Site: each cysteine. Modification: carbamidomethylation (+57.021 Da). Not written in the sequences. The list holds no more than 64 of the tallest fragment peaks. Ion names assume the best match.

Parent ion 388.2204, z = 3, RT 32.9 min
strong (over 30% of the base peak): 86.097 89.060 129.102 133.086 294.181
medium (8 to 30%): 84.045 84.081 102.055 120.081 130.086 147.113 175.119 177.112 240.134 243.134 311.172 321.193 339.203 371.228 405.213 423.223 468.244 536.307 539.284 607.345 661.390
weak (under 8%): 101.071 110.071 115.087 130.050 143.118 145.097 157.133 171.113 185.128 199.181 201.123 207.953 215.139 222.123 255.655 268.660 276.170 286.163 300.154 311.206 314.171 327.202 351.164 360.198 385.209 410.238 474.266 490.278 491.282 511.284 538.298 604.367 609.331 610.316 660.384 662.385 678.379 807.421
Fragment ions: 84.045 imm E-18, 84.081 imm K-17, 86.097 imm L/I, 101.071 a1, 102.055 imm E, 120.081 b2-18^2+, 129.102 y1-18, 130.086 y1-17, 147.113 y1, 157.133 internal AL-28, 185.128 internal AL, 215.139 internal LE-28, 240.134 b2-17, 243.134 internal LE, 268.660 y4^2+, 276.170 y2-18, 294.181 y2, 300.154 internal VEA, 314.171 internal ALE, 339.203 b3-17, 385.209 internal EAAL, 405.213 y3-18, 423.223 y3, 468.244 b4-17, 536.307 y4, 538.298 b5-18, 539.284 b5-17, 607.345 y5, 609.331 b6-18, 610.316 b6-17, 678.379 y6, 807.421 y7
Proposed peptide: QKVEAALEFK
Match confidence: 99%
Formula: C53H87N13O16
Error: -0.0 ppm
Source protein: Adenylosuccinate synthetase (purA, A0A9R0P7S3)
Residues: 159-168
Organism: Amycolatopsis mediterranei
Measured neutral mass: 1161.639 Da

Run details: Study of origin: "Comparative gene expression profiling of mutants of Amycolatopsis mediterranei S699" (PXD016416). The sample was obtained from Amycolatopsis mediterranei S699. Sample details: material: cells. Digestion: trypsin. The experiment used Q Exactive as its mass spectrometer.